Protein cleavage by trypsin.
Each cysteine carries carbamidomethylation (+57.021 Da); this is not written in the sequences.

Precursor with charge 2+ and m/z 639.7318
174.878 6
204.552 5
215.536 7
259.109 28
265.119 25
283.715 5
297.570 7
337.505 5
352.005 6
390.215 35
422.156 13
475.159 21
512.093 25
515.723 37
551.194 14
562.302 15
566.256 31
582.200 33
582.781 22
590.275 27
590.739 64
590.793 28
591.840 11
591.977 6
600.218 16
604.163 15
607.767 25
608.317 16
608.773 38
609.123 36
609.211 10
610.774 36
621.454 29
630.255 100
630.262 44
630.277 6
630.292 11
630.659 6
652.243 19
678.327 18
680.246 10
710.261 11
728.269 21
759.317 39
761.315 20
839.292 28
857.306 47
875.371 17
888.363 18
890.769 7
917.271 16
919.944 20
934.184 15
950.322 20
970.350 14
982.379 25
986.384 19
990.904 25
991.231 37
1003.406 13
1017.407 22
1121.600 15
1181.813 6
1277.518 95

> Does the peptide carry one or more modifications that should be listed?
Yes (phosphorylation on S8).

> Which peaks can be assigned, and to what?
| m/z | ion |
|---|---|
| 265.119 | a2 |
| 422.156 | b3 |
| 551.194 | b4 |
| 582.200 | y4-NH3 |
| 590.739 | precursor-H3PO4 2+ |
| 630.277 | y5-H3PO4 |
| 680.246 | b5 |
| 710.261 | y5-H2O |
| 728.269 | y5 |
| 759.317 | y6-H3PO4 |
| 839.292 | y6-H2O |
| 857.306 | y6 |
| 888.363 | y7-H3PO4 |
| 1017.407 | y8-H3PO4 |

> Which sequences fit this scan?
{"YEEEEEQS[+79.9663]R": 0.99}

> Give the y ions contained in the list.
y5 and y6.

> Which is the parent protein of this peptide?
FACT complex subunit SPT16 (SUPT16H, Q9Y5B9), residues 1006 to 1014.

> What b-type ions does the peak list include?
b3, b4 and b5.

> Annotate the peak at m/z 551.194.
The peak at m/z 551.194 belongs to b4, i.e. the first 4 residues (YEEE), charge 1+.